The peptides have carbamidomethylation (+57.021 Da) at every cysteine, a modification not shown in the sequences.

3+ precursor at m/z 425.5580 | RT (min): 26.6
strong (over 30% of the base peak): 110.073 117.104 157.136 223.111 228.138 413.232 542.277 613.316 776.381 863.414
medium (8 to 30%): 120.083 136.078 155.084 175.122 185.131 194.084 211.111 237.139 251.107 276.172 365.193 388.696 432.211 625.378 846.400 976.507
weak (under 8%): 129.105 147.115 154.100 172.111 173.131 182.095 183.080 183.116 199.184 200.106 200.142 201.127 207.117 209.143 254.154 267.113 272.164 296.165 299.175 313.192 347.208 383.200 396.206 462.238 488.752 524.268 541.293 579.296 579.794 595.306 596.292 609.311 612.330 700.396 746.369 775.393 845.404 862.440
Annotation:
- 175.122: y1
- 276.172: y2
- 413.232: y3
- 207.117: y3++
- 542.277: y4
- 613.316: y5
- 776.381: y6
- 388.696: y6++
- 863.414: y7
- 432.211: y7++
- 976.507: y8
- 488.752: y8++
- 524.268: y9++
- 228.138: b2
- 299.175: b3
- 862.440: b8
- 396.206: y3-NH3
- 595.306: y5-H2O
- 596.292: y5-NH3
- 579.296: y10-H2O++
- 579.794: y10-NH3++
- 211.111: b2-NH3
- 200.142: a2
- 157.136: int(AL-CO)
- 172.111: int(QA-CO)
- 173.131: int(LS-CO)
- 183.116: int(LS-H2O)
- 185.131: int(AL)
- 200.106: int(QA)
- 201.127: int(LS)
- 223.111: int(SY-CO)
- 251.107: int(SY)
- 254.154: int(ALS-H2O)
- 267.113: int(Q[+0.9840]H)
- 272.164: int(ALS)
- 313.192: int(QAL)
- 110.073: imm. H
- 136.078: imm. Y
Putative peptide: VQALSYAQ[+0.9840]HTR
Match probability: 99%
Calculated mass: 1273.6415 Da
Precursor error: +8.4 ppm
Intensity explained: 78%
Bonds covered: 9 of 10
Source protein: WD repeat and FYVE domain-containing protein 2 (WDFY2, Q96P53)
Residues whose order the peaks leave open: V1-Q2

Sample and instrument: The sample comes from Homo sapiens. The protease used was trypsin. Fragmentation = HCD.